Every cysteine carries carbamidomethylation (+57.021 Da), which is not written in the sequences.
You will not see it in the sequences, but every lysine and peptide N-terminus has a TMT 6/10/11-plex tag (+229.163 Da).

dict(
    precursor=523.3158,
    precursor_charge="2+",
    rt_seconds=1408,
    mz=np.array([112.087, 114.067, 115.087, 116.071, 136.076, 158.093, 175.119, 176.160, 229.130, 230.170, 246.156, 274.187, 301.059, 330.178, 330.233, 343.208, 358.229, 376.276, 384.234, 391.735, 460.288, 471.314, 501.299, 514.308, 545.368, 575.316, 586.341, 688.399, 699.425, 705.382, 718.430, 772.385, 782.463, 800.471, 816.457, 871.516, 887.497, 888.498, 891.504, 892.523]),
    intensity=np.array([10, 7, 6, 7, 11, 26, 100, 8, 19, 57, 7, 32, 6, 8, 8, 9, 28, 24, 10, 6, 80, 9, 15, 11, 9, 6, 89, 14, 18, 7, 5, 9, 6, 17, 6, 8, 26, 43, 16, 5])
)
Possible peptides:
  QIDLTAR [secure, 99%]
Calculated monoisotopic mass: 1044.6130 Da
Mass error: +3.8 ppm
Intensity explained: 66%
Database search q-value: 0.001
Cleavage: one end was not made by the enzyme
Order taken from the database: none
Matched peaks: 175.119 = y1, 586.341 = b3, 460.288 = y4, 230.170 = whole tag, 358.229 = b1, 158.093 = y1-NH3, 229.130 = y2-NH3, 699.425 = b4, 800.471 = b5, 688.399 = y6, 514.308 = precursor-H2O^2+, 112.087 = immonium R-NH3, 471.314 = b2, 871.516 = b6, 330.233 = a1, 330.178 = y3-NH3, 246.156 = y2, 782.463 = b5-H2O, 575.316 = y5

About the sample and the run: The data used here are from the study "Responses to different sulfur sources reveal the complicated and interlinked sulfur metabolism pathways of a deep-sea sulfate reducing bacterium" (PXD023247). Sample: Oceanidesulfovibrio marinus. The sample: run type: fraction series; strain: CS1; material: cells. Proteins were proteolysed with trypsin. Acquisition details: instrument Q Exactive Plus, fragmentation HCD.